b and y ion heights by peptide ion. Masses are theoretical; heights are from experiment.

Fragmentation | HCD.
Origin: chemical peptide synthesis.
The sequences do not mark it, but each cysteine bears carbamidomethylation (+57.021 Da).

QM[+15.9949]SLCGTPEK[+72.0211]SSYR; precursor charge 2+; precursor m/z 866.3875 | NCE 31
[175.119] 18 = y1
[276.101] 17 = b2
[338.182] 14 = y2
[363.133] 8 = b3
[425.214] 10 = y3
[476.217] 18 = b4
[512.246] 16 = y4
[654.284] 3 = b11 2+
[693.269] 12 = b6
[712.362] 13 = y5
[841.405] 2 = y6
[938.458] 100 = y7
[1039.505] 9 = y8
[1096.527] 29 = y9

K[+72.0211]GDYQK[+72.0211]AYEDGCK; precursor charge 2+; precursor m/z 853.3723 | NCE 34
[147.113] 14 = y1
[258.145] 32 = b2
[364.165] 17 = y3
[373.172] 100 = b3
[536.235] 13 = b4
[664.294] 18 = b5
[864.410] 8 = b6
[935.447] 5 = b7
[1505.621] 13 = y12

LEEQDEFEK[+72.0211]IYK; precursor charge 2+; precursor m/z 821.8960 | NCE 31
[147.113] 95 = y1
[243.134] 100 = b2
[310.176] 81 = y2
[372.177] 19 = b3
[423.260] 35 = y3
[450.247] 1 = y6 2+
[500.235] 7 = b4
[615.262] 9 = b5
[623.376] 32 = y4
[636.311] 3 = y9 2+
[667.312] 1 = b10 2+
[700.833] 23 = y10 2+
[744.305] 1 = b6
[752.419] 45 = y5
[899.487] 34 = y6
[1020.416] 1 = b8
[1028.530] 29 = y7
[1143.557] 44 = y8
[1220.532] 4 = b9
[1271.615] 17 = y9
[1333.616] 1 = b10
[1400.658] 44 = y10
[1496.679] 3 = b11
[1529.701] 2 = y11

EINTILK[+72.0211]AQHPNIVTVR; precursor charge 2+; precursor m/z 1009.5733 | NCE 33
[175.119] 32 = y1
[243.134] 8 = b2
[274.187] 3 = y2
[357.177] 13 = b3
[375.235] 14 = y3
[458.225] 34 = b4
[474.303] 12 = y4
[571.309] 14 = b5
[587.388] 5 = y5
[667.881] 10 = y11 2+
[684.393] 5 = b6
[701.430] 4 = y6
[724.423] 16 = y12 2+
[780.965] 6 = y13 2+
[798.483] 100 = y7
[831.489] 5 = y14 2+
[884.509] 7 = b7
[888.510] 12 = y15 2+
[935.542] 49 = y8
[955.546] 4 = b8
[1063.601] 37 = y9
[1134.638] 87 = y10
[1220.663] 7 = b10
[1317.716] 3 = b11
[1334.754] 57 = y11
[1431.759] 4 = b12
[1447.838] 61 = y12
[1560.922] 10 = y13

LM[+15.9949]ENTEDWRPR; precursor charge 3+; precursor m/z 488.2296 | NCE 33
[175.119] 19 = y1
[214.640] 1 = y3 2+
[261.127] 6 = b2
[272.172] 16 = y2
[307.680] 100 = y4 2+
[365.193] 7 = y5 2+
[429.714] 2 = y6 2+
[480.238] 8 = y7 2+
[537.260] 21 = y8 2+
[601.781] 51 = y9 2+
[614.352] 13 = y4
[675.299] 20 = y10 2+
[729.379] 3 = y5

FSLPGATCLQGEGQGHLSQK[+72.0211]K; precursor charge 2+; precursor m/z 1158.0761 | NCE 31
[147.113] 6 = y1
[235.108] 48 = b2
[347.229] 87 = y2
[348.192] 18 = b3
[445.245] 6 = b4
[475.287] 5 = y3
[502.266] 3 = b5
[562.320] 98 = y4
[573.303] 19 = b6
[675.404] 25 = y5
[741.389] 9 = y13 2+
[812.462] 20 = y6
[869.484] 85 = y7
[984.484] 5 = y18 2+
[984.965] 2 = b19 2+
[1054.564] 45 = y9
[1132.546] 11 = b11
[1183.607] 2 = y10
[1240.628] 100 = y11
[1318.610] 2 = b13
[1368.687] 17 = y12
[1446.668] 8 = b14
[1481.771] 21 = y13

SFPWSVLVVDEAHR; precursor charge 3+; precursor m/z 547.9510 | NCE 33
[175.119] 67 = y1
[235.108] 27 = b2
[312.178] 16 = y2
[314.146] 11 = y5 2+
[363.680] 20 = y6 2+
[383.215] 28 = y3
[413.214] 4 = y7 2+
[469.756] 6 = y8 2+
[512.258] 53 = y4
[627.284] 99 = y5
[726.353] 100 = y6
[825.421] 66 = y7
[938.505] 60 = y8
[1037.574] 22 = y9
[1124.606] 64 = y10
[1310.685] 12 = y11